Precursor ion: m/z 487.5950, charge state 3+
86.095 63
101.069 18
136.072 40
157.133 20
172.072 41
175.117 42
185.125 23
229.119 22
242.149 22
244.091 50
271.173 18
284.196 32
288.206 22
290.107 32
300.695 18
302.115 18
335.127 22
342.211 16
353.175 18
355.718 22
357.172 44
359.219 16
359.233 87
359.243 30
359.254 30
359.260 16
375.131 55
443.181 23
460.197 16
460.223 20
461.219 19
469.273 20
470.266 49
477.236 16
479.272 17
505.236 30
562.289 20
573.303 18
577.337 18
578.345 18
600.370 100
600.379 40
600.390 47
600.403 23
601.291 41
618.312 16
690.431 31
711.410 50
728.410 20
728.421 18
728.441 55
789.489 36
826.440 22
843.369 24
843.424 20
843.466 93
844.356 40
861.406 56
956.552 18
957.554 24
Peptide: GNYGLLDQIQALR
Confidence: very strong
Error: -10.4 ppm
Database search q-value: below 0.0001
Measured neutral mass: 1459.763 Da
Annotated peaks:
  86.095 L/I immonium
  172.072 b2
  175.117 y1
  229.119 int. LD
  242.149 int. QI
  244.091 int. DQ
  271.173 y2-NH3
  284.196 int. GLL
  288.206 y2
  300.695 y5(2+)
  342.211 y3-NH3
  359.243 y3
  375.131 b4-NH3
  470.266 y4-NH3
  505.236 b5
  600.379 y5
  601.291 b6-NH3
  711.410 y6-NH3
  728.441 y6
  826.440 y7-NH3
  843.466 y7
  861.406 b8
  956.552 y8

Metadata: The biological source of the sample is Homo sapiens. The sample: strain: 201B7 induced pluripotent stem cell line (passage 32); material: cell lysate tryptic digest. The proteins were cleaved with trypsin. Analysis was carried out on TripleTOF 5600.